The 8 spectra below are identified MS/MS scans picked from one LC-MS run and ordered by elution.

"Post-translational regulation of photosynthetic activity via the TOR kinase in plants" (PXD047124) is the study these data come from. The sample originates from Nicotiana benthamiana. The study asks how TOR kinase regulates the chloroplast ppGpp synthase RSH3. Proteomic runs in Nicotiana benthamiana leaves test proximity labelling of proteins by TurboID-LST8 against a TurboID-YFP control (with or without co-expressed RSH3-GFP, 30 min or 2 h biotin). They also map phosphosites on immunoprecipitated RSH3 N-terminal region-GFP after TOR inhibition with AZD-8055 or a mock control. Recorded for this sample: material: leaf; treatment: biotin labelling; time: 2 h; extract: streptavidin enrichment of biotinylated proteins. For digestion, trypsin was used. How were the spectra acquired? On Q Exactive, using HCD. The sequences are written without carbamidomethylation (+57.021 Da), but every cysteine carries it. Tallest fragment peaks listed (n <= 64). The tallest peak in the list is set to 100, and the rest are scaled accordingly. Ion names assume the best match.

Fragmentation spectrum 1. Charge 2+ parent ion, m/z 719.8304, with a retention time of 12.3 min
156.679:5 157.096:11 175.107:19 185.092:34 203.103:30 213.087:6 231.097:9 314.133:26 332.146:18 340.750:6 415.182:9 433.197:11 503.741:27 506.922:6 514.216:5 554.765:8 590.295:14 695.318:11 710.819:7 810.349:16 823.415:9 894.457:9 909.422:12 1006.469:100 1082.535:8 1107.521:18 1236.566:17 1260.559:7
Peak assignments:
ion	m/z
y10	1006.469
b2-H2O	185.092
b2	203.103
y10(2+)	503.741
b3-H2O	314.133
a2	175.107
b3	332.146
y11	1107.521
y12	1236.566
y8	810.349
y9	909.422
b4	433.197
y7	695.318
internal TE	231.097
b4-H2O	415.182
prec-H2O(2+)	710.819
internal TE-H2O	213.087
internal PVDSD	514.216
Candidate sequences:
1) TTETPVDSDSSTAK (prob. 90%)
Modified residues: none; Molecular formula: C57H95N15O28; Precursor error: -0.6 ppm; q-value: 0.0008

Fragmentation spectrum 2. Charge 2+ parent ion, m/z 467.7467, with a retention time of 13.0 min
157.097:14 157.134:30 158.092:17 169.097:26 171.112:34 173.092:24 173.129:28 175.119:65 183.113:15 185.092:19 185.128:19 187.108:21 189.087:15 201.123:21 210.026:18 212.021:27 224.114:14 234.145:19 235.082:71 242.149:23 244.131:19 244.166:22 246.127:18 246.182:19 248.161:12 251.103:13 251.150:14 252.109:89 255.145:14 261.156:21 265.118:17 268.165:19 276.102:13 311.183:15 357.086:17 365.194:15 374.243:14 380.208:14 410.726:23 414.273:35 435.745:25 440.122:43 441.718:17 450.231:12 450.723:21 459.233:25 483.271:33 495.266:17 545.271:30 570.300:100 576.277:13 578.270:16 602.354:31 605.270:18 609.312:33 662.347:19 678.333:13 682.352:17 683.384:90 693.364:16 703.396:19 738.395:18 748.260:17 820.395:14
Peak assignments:
ion	m/z
y5	570.300
y6	683.384
b2	252.109
b2-NH3	235.082
y1	175.119
y4	483.271
prec-NH3(2+)	459.233
y7(2+)	410.726
y1-NH3	158.092
b3	365.194
a2	224.114
y2-NH3	255.145
Candidate sequences:
1) NHLSPNPR (prob. 98%)
Modified residues: none; Molecular formula: C39H63N15O12; Precursor error: +0.8 ppm; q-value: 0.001

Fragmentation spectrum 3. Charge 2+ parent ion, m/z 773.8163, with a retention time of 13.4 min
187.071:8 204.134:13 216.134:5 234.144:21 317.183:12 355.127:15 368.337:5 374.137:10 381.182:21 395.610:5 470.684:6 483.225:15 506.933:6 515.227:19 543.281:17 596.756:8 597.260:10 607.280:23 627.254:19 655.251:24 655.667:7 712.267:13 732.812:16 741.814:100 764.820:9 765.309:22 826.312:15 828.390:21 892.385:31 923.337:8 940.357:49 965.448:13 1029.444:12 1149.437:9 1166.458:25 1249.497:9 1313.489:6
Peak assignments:
ion	m/z
prec-CH4SO(2+)	741.814
b9	940.357
y8	892.385
b11	1166.458
b6	655.251
y5	607.280
prec-NH3(2+)	765.309
y8-CH4SO	828.390
y3	381.182
y2	234.144
y9(2+)	515.227
a6	627.254
y5-CH4SO	543.281
b8	826.312
b4	355.127
y9-CH4SO(2+)	483.225
y9-CH4SO	965.448
b7	712.267
y3-CH4SO	317.183
y9	1029.444
y10(2+) iso1	597.260
internal PEM(+15.99)	374.137
prec-H2O(2+)	764.820
b12-CH4SO	1249.497
b11-NH3	1149.437
internal GE	187.071
b9-NH3	923.337
y10(2+)	596.756
b12	1313.489
b9(2+)	470.684
y2-H2O	216.134
Candidate sequences:
1) (-17.03)-QGGEYHGNNPEM(+15.99)SK (prob. 99%)
Modified residues: cyclisation to pyroglutamate on the N-terminus and oxidation on M12; Molecular formula: C63H91N19O25S; Precursor error: +1.7 ppm; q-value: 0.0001

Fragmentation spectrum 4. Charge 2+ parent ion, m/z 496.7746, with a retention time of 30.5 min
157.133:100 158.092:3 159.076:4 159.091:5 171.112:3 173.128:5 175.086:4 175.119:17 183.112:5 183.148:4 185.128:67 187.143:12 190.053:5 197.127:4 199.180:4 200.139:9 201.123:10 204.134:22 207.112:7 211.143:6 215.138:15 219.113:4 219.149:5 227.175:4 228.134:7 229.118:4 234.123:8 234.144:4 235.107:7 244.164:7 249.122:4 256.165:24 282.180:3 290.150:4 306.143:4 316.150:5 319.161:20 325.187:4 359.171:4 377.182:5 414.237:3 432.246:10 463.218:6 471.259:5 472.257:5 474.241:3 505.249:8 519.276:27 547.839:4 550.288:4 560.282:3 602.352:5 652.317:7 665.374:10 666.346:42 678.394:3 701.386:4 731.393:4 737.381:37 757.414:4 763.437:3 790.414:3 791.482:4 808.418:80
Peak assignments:
ion	m/z
a2	157.133
y8	808.418
b2	185.128
y6	666.346
y7	737.381
y5	519.276
b3	256.165
y2	204.134
y3	319.161
y4	432.246
internal SL	201.123
internal FS	235.107
internal FS-CO	207.112
internal FSLD	463.218
internal SL-CO	173.128
internal SL-H2O	183.112
internal SLD	316.150
internal AAFS	377.182
internal AF	219.113
internal AAF	290.150
internal AFS	306.143
internal LD	229.118
y8-H2O	790.414
y4-H2O	414.237
Candidate sequences:
1) ALAAFSLDGK (prob. 99%)
Modified residues: none; Molecular formula: C45H73N11O14; Precursor error: +0.8 ppm; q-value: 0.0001

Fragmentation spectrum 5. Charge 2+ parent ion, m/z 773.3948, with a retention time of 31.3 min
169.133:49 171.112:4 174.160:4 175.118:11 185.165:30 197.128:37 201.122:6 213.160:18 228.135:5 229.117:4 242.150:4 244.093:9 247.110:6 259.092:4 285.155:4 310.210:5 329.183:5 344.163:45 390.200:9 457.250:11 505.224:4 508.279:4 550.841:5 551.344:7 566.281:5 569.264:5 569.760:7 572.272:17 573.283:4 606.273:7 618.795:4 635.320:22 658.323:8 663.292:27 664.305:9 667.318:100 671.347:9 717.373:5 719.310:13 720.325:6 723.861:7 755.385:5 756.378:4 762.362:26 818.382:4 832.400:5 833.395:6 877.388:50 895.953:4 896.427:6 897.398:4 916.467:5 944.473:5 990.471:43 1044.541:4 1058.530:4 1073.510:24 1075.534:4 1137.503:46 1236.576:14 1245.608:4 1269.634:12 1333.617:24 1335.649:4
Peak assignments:
ion	m/z
y12(2+)	667.318
y8	877.388
internal PV-CO	169.133
y10	1137.503
internal PVM(+15.99)	344.163
y9	990.471
internal PV	197.128
a2	185.165
y6	663.292
y7	762.362
y10-CH4SO	1073.510
y12	1333.617
y12-CH4SO(2+)	635.320
b2	213.160
internal PVM(+15.99)ID	572.272
y11	1236.576
y12-CH4SO	1269.634
internal LPVM(+15.99)	457.250
internal NE	244.093
internal PVM(+15.99)IDV	671.347
y3	390.200
y13(2+)	723.861
y5	606.273
internal VM(+15.99)	247.110
internal ID-CO	201.122
b3	310.210
y10(2+)	569.264
y4	505.224
internal ID	229.117
y11(2+)	618.795
Candidate sequences:
1) VLPVM(+15.99)IDVGTDNEK (prob. 99%)
Modified residues: oxidation on M5; Molecular formula: C66H112N16O24S; Precursor error: -0.4 ppm; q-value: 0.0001

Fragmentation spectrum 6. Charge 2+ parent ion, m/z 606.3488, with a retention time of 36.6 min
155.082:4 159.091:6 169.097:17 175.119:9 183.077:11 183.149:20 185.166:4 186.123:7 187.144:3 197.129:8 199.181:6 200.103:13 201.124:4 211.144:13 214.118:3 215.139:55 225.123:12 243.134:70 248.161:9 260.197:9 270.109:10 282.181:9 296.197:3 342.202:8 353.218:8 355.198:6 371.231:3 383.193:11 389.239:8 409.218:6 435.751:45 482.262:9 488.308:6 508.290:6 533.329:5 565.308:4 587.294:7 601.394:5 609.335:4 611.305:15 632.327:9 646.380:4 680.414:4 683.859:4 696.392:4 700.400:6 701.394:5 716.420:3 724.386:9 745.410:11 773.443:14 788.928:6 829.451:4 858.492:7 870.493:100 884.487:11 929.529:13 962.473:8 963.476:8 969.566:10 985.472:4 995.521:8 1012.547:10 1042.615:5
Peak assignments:
ion	m/z
y8	870.493
b2	243.134
a2	215.139
y8(2+)	435.751
b6	611.305
y7	773.443
b2-H2O	225.123
internal PGDI	383.193
internal PGD	270.109
y9	969.566
b7	724.386
y2	260.197
internal PGDIV	482.262
y3	389.239
internal VP	197.129
b3	342.202
y4	488.308
y5	601.394
internal PG	155.082
a7	696.392
y3-H2O	371.231
y6	716.420
Candidate sequences:
1) ELVPGDIVELK (prob. 99%)
Modified residues: none; Molecular formula: C55H94N12O18; Precursor error: +1.8 ppm; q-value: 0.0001

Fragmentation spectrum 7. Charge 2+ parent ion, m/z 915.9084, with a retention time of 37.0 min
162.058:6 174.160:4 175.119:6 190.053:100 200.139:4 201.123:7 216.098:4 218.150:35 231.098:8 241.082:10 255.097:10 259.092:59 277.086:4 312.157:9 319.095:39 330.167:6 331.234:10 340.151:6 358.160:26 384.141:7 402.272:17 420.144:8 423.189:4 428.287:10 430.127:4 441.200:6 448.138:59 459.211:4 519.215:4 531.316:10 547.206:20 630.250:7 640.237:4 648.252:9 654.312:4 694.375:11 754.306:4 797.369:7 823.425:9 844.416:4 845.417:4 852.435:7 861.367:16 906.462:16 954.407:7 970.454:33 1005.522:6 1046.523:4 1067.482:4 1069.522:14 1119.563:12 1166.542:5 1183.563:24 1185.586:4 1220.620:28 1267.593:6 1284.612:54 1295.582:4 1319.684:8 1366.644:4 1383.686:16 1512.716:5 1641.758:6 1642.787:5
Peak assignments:
ion	m/z
b1	190.053
b3	448.138
internal EE	259.092
y11	1284.612
b2	319.095
y2	218.150
y8	970.454
y11-CH4SO	1220.620
internal EEV	358.160
y10	1183.563
b4	547.206
y4	402.272
y12	1383.686
b7	861.367
y9	1069.522
y10-CH4SO	1119.563
y6	694.375
y5	531.316
y3	331.234
internal EE-H2O	241.082
b2-CH4SO	255.097
y7	823.425
b5	648.252
internal EVT-H2O	312.157
y12-CH4SO	1319.684
internal EE-CO	231.098
a3	420.144
y2-NH3	201.123
b3-CH4SO	384.141
b5-H2O	630.250
b7-CH4SO	797.369
internal EEV-H2O	340.151
y14	1641.758
y11-NH3	1267.593
internal EVT	330.167
a1	162.058
y9-CH4SO	1005.522
y10-NH3	1166.542
y13	1512.716
internal EEVT	459.211
y2-H2O	200.139
internal TN	216.098
a4	519.215
b3-H2O	430.127
internal M(+15.99)E	277.086
y12-NH3	1366.644
Candidate sequences:
1) (+42.01)-M(+15.99)EEVTNVM(+15.99)EYEAIAK (prob. 99%)
Modified residues: acetylation on the N-terminus, oxidation on M1 and oxidation on M8; Molecular formula: C77H123N17O30S2; Precursor error: -2.2 ppm; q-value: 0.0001

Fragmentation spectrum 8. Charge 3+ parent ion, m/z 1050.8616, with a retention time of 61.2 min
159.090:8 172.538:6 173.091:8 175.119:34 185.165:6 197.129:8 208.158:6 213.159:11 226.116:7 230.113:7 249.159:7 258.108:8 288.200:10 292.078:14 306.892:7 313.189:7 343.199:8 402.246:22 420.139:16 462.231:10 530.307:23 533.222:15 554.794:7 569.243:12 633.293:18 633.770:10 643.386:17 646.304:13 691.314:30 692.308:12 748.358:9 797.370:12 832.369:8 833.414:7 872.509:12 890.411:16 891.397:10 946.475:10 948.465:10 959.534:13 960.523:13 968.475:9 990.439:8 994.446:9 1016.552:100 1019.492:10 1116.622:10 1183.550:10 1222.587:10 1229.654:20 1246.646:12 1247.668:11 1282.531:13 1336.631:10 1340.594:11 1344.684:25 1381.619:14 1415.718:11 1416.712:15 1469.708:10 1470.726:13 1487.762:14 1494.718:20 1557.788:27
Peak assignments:
ion	m/z
y9	1016.552
y1	175.119
y15	1557.788
y12	1344.684
y4	530.307
y3	402.246
y11	1229.654
b12	1494.718
y5	643.386
b3	420.139
y13 iso1	1416.712
b4	533.222
b2	292.078
b11	1381.619
b10	1282.531
y8	959.534
b5	646.304
y7	872.509
internal VL	213.159
y13	1415.718
y14-NH3	1469.708
y2	288.200
internal AAD	258.108
internal TQL	343.199
internal VAAA	313.189
internal TQ	230.113
internal VL-CO	185.165
Candidate sequences:
1) MCQLLDEYTQVLVAAADNVGSTQLQNIR (prob. 99%)
Modified residues: only the fixed ones; Molecular formula: C133H220N38O46S2; Precursor error: +4.6 ppm; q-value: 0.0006